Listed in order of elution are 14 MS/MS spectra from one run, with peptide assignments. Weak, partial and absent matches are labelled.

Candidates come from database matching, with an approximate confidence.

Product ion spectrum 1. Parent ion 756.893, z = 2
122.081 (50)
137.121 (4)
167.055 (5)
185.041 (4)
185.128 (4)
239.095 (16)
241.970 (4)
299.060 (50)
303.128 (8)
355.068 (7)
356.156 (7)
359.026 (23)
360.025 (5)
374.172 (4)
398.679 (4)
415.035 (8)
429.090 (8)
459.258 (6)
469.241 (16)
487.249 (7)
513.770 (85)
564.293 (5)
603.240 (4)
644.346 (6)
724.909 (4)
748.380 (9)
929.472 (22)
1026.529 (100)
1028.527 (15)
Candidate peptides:
1. IASNTPPSTAGQVNR, good, 90%
Assignments: 185.13 [b2]; 303.13 [int(SNT)]; 459.26 [a5]; 469.24 [b5-H2O]; 487.25 [b5]; 513.77 [y10 2+]; 564.29 [y11 2+]; 644.35 [y6]; 748.38 [parent-NH3 2+]; 929.47 [y9]; 1026.53 [y10]

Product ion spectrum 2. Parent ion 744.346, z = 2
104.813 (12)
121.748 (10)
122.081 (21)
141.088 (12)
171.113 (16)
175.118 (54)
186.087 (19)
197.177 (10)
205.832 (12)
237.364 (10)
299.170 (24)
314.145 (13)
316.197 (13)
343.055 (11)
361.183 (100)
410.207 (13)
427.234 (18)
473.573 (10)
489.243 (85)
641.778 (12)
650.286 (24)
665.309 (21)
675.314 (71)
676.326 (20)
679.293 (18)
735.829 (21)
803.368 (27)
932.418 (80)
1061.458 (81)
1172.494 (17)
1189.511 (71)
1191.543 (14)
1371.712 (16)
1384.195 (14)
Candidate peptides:
1. LGQQEEQWQGER, firm, 99%
Assignments: 171.11 [b2]; 175.12 [y1]; 186.09 [int(GQ)]; 299.17 [b3]; 314.15 [int(GQQ)]; 361.18 [y3]; 410.21 [b4-NH3]; 427.23 [b4]; 489.24 [y4]; 650.29 [y10-H2O 2+]; 675.31 [y5]; 679.29 [y11-NH3 2+]; 735.83 [parent-NH3 2+]; 803.37 [y6]; 932.42 [y7]; 1061.46 [y8]; 1172.49 [y9-NH3]; 1189.51 [y9]

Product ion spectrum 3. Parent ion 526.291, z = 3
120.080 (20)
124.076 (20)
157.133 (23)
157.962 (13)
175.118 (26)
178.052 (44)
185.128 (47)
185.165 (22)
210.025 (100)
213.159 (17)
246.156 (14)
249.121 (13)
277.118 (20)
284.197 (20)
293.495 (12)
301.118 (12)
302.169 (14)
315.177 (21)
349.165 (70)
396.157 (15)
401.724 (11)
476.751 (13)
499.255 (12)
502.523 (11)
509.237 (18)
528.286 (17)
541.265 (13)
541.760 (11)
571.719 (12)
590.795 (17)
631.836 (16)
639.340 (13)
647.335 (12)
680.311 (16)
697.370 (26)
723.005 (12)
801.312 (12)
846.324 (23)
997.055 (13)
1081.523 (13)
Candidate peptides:
1. LAVIVAQQDAQQHR, good, 90%
Assignments: 157.13 [a2]; 175.12 [y1]; 185.13 [b2]; 284.20 [b3]; 541.27 [y9 2+]; 590.80 [y10 2+]; 639.34 [y5]; 647.34 [y11 2+]; 1081.52 [y9]

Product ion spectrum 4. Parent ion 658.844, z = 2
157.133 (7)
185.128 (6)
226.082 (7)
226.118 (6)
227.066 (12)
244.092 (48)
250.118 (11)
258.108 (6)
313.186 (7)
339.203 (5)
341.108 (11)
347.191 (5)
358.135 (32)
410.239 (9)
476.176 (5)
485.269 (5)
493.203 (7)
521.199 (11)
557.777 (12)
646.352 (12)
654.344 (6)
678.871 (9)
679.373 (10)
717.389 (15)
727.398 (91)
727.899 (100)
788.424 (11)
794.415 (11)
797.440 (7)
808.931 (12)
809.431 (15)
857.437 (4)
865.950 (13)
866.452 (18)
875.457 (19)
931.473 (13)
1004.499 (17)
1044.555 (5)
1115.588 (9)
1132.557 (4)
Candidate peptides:
1. ALQESAASELAAR, firm, 99%
Assignments: 157.13 [a2]; 185.13 [b2]; 313.19 [b3]; 557.78 [y11-H2O 2+]; 646.35 [y6]; 717.39 [y7]; 788.42 [y8]; 875.46 [y9]; 1004.50 [y10]; 1132.56 [y11]
Likely interfering peptide: DQNYPGAIAIHHPNVAEK (3+, m/z 658.67): 244.09 [b2]; 347.19 [y3]; 358.14 [b3]; 521.20 [b4]; 794.42 [y7]; 931.47 [y8]; 1044.56 [y9]; 1115.59 [y10]

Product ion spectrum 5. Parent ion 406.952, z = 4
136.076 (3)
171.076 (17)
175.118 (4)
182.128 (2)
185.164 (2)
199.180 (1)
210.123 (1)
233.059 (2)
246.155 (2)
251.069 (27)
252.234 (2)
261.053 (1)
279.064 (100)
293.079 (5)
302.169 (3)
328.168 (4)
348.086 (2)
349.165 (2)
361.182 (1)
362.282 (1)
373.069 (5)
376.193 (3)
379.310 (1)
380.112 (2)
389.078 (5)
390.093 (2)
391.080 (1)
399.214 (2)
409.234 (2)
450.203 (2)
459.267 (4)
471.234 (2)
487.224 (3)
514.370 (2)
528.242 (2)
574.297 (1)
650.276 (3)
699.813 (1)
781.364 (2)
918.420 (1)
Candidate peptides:
1. LLVDEHHYEWQR, good, 90%
Assignments: 136.08 [imm. Y]; 175.12 [y1]; 199.18 [a2]; 528.24 [y7 2+]; 650.28 [y9 2+]; 699.81 [y10 2+]; 781.36 [y5]; 918.42 [y6]

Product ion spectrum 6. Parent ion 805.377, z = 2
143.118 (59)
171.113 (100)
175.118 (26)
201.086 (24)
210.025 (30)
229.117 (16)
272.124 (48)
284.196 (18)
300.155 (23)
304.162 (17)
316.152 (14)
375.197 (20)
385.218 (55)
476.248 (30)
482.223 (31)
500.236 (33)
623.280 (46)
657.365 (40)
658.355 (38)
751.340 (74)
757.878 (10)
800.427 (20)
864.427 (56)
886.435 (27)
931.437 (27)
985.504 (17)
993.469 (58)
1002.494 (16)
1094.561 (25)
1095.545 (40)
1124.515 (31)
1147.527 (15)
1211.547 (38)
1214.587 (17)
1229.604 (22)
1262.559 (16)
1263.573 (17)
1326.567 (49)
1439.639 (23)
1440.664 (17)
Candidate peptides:
1. AVLDSMELQM[Oxidation]TAER, good, 90%
Assignments: 143.12 [a2]; 171.11 [b2]; 175.12 [y1]; 201.09 [int(AE)]; 229.12 [int(LD)]; 284.20 [b3]; 304.16 [y2]; 316.15 [int(LDS)]; 375.20 [y3]; 476.25 [y4]; 623.28 [y5]; 751.34 [y6]; 800.43 [y7-CH4SO]; 864.43 [y7]; 993.47 [y8]; 1124.52 [y9]; 1211.55 [y10]; 1326.57 [y11]; 1439.64 [y12]

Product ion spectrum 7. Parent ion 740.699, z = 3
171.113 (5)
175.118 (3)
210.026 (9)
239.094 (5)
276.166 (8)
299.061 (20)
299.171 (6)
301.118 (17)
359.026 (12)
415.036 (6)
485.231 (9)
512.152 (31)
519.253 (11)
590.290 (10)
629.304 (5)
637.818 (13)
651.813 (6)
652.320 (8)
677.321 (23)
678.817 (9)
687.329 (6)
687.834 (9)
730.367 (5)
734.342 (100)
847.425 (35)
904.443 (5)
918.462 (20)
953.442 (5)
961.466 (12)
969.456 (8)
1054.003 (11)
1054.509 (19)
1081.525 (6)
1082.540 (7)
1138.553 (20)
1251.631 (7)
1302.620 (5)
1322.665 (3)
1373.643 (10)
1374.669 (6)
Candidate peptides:
1. LGQNSNFHALGYALGSANETR, firm, 99%
Assignments: 171.11 [b2]; 175.12 [y1]; 276.17 [y2]; 299.17 [b3]; 485.23 [b9 2+]; 519.25 [y4]; 590.29 [y5]; 651.81 [b12 2+]; 652.32 [b12 2+ isotope]; 677.32 [y6]; 678.82 [b13-NH3 2+]; 687.33 [b13 2+]; 687.83 [b13 2+ isotope]; 730.37 [y14 2+]; 734.34 [y7]; 847.43 [y8]; 904.44 [y17 2+]; 918.46 [y9]; 961.47 [y18 2+]; 969.46 [b9]; 1054.00 [y20 2+]; 1054.51 [y20 2+ isotope]; 1081.53 [y10]; 1082.54 [b10]; 1138.55 [y11]; 1251.63 [y12]; 1302.62 [b12]; 1322.67 [y13]; 1373.64 [b13]

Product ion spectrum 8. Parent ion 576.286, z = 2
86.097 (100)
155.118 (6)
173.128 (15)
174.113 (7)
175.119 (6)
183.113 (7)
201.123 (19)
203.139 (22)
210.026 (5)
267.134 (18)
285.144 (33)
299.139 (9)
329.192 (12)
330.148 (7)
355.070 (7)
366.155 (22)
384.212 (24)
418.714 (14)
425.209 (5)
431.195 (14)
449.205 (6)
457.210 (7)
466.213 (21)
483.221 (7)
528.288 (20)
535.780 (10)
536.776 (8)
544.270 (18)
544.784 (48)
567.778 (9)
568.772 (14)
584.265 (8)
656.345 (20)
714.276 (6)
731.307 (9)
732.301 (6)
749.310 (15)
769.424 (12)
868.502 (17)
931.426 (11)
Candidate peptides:
1. QGDTVTM[Oxidation]ISLA, tentative, 60%
Assignments: 86.10 [imm. L/I]; 203.14 [y2]; 449.21 [int(TVTM[Oxidation])]; 483.22 [b5-H2O]; 567.78 [parent-NH3 2+]; 584.27 [b6-H2O]; 731.31 [b7-H2O]; 732.30 [b7-NH3]; 749.31 [b7]; 931.43 [b9-H2O]

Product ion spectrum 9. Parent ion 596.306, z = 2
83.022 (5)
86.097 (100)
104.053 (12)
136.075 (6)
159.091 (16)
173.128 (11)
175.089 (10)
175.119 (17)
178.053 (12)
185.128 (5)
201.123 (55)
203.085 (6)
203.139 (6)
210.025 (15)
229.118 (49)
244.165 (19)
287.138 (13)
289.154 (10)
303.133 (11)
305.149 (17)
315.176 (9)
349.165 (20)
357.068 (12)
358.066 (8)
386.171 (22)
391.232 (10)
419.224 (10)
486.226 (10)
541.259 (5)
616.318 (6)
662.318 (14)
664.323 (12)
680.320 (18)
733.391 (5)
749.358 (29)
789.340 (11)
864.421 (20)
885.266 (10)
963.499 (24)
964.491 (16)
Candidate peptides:
1. VEVMDNIFPK, firm, 99%
Assignments: 86.10 [imm. L/I]; 104.05 [imm. M]; 201.12 [a2]; 229.12 [b2]; 244.17 [y2]; 391.23 [y3]; 733.39 [y6]; 864.42 [y7]; 963.50 [y8]

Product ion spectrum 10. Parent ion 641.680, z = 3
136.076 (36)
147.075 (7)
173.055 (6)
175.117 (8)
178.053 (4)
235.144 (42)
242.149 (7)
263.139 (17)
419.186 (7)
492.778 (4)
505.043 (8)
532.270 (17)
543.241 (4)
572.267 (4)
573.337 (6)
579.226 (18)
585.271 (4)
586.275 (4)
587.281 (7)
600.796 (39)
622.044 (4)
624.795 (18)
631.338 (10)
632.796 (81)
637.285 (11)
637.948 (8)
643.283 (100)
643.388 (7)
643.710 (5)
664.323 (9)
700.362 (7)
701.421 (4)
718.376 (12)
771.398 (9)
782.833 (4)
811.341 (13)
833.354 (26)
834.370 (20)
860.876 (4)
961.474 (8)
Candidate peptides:
1. LQVEHLIEMEDAAVVVK, tentative, 60%
Assignments: 242.15 [b2]; 701.42 [y7]; 718.38 [y13-H2O 2+]

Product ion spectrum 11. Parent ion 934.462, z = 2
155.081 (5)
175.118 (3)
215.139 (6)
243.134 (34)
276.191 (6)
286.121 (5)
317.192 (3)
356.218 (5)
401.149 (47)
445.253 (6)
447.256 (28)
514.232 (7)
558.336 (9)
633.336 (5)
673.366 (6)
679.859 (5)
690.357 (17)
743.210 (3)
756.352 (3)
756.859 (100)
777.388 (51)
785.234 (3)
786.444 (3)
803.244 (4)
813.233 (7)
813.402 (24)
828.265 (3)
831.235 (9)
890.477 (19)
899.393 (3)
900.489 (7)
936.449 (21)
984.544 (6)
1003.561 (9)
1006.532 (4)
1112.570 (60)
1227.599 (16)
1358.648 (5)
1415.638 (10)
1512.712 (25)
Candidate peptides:
1. LELPGMDPDNLDIQAAR, firm, 99%
Assignments: 155.08 [int(PG)]; 175.12 [y1]; 215.14 [a2]; 243.13 [b2]; 286.12 [int(PGM)]; 317.19 [y3]; 356.22 [b3]; 401.15 [int(PGMD)]; 445.25 [y4]; 558.34 [y5]; 673.37 [y6]; 756.35 [b7]; 756.86 [y14 2+]; 786.44 [y7]; 813.40 [y15 2+]; 900.49 [y8]; 1112.57 [y10]; 1227.60 [y11]; 1358.65 [y12]; 1415.64 [y13]; 1512.71 [y14]

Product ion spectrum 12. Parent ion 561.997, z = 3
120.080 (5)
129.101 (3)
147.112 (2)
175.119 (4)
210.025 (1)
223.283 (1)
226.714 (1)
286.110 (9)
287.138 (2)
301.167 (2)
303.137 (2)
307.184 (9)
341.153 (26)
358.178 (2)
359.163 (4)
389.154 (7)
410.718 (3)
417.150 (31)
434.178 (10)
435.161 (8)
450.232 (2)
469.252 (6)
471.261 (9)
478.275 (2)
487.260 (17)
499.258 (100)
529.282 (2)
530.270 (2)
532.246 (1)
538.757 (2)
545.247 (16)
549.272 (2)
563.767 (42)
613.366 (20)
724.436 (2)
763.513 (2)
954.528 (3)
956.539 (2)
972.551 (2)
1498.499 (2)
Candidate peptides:
1. KLTPGLNFTVPILDR, good, 90%
Assignments: 120.08 [imm. F]; 175.12 [y1]; 307.18 [y5 2+]; 529.28 [y9-NH3 2+]; 613.37 [y5]; 724.44 [b7]; 972.55 [b9]

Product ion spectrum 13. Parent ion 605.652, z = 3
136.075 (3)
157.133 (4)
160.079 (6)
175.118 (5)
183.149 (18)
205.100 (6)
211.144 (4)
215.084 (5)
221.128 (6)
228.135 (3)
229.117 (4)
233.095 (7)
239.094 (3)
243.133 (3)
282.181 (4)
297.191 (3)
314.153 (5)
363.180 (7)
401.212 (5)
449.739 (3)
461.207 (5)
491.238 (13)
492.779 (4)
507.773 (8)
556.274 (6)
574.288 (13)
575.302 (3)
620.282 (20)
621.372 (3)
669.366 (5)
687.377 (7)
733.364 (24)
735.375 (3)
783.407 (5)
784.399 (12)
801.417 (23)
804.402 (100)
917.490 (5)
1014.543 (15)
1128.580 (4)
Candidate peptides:
1. MTVELINPIAIEQGMR, firm, 99%
Assignments: 175.12 [y1]; 183.15 [int(PI-CO)]; 205.10 [a2]; 211.14 [int(PI)]; 215.08 [b2-H2O]; 228.14 [int(IN)]; 229.12 [int(VE)]; 233.10 [b2]; 243.13 [int(EL)]; 282.18 [int(PIA)]; 314.15 [b3-H2O]; 363.18 [y3]; 461.21 [b4]; 491.24 [y4]; 507.77 [y9 2+]; 556.27 [b5-H2O]; 574.29 [b5]; 620.28 [y5]; 669.37 [b6-H2O]; 687.38 [b6]; 733.36 [y6]; 783.41 [b7-H2O]; 801.42 [b7]; 804.40 [y7]; 917.49 [y8]; 1014.54 [y9]; 1128.58 [y10]

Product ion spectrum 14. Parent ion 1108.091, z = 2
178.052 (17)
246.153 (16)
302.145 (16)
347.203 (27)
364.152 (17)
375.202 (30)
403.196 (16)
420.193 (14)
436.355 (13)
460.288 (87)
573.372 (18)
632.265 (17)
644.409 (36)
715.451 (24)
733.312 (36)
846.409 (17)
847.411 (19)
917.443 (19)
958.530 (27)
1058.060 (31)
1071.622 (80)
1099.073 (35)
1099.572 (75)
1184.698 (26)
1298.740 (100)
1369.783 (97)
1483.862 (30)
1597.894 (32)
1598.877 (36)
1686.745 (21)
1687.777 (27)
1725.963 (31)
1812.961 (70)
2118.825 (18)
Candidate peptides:
1. TPGFSGADLANLLNEAAILTAR, firm, 99%
Assignments: 246.15 [y2]; 347.20 [y3]; 375.20 [a4]; 403.20 [b4]; 460.29 [y4]; 573.37 [y5]; 644.41 [y6]; 715.45 [y7]; 733.31 [b8]; 846.41 [b9]; 917.44 [b10]; 958.53 [y9]; 1071.62 [y10]; 1099.07 [parent-H2O 2+]; 1099.57 [parent-NH3 2+]; 1184.70 [y11]; 1298.74 [y12]; 1369.78 [y13]; 1597.89 [y15]; 1725.96 [y17]; 1812.96 [y18]

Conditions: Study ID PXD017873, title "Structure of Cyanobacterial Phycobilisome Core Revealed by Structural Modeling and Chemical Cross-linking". This one is from Synechocystis sp. PCC 6803 substr. GT-S. The study aims to model the structure of the cyanobacterial phycobilisome core and its coupling to the photosystems. Isolated phycobilisome core preparations were cross-linked with an isotope-coded cross-linker, and the cross-links were identified by mass spectrometry. The cross-link restraints were combined with homology modeling. Conditions of this sample: treatment: BS3 chemical cross-linking. Digestion enzyme: trypsin. Tandem mass spectra were obtained on Q Exactive HF.